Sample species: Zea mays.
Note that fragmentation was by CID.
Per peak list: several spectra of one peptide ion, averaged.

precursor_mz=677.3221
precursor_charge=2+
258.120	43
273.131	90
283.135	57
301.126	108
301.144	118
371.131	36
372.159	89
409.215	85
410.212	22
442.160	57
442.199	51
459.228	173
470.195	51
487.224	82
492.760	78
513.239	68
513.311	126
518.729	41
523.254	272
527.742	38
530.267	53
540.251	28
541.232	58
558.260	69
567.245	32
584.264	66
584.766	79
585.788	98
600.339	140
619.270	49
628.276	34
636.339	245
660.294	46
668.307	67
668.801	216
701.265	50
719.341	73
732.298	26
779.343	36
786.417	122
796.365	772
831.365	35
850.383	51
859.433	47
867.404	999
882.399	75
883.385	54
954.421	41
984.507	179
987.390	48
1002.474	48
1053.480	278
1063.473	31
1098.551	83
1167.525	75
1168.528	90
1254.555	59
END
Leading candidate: VSNWAC(cam)INFSR - confident
Molecular formula: C59H88N18O17S; Calculated mass: 1352.6296 Da; Bonds covered: 8 of 10; Order not shown by the fragments: F9-R11
Explained peaks:
258.120: internal WA
273.131: internal NW-CO
283.135: b3-H2O
301.126: internal NW
301.144: b3
372.159: internal NWA
409.215: y3
410.212: y3 M+1
459.228: a4
470.195: b4-NH3
487.224: b4
518.729: y8-NH3^2
523.254: y4
530.267: a5
540.251: b5-H2O
541.232: b5-NH3
558.260: b5
584.264: y9^2
584.766: y9^2 M+1
619.270: y10-NH3^2
636.339: y5
668.307: parent-H2O^2
668.801: parent-NH3^2
701.265: b6-NH3
779.343: y6-NH3
796.365: y6
831.365: b7
850.383: y7-NH3
867.404: y7
1053.480: y8
1167.525: y9
1168.528: y9 M+1
1254.555: y10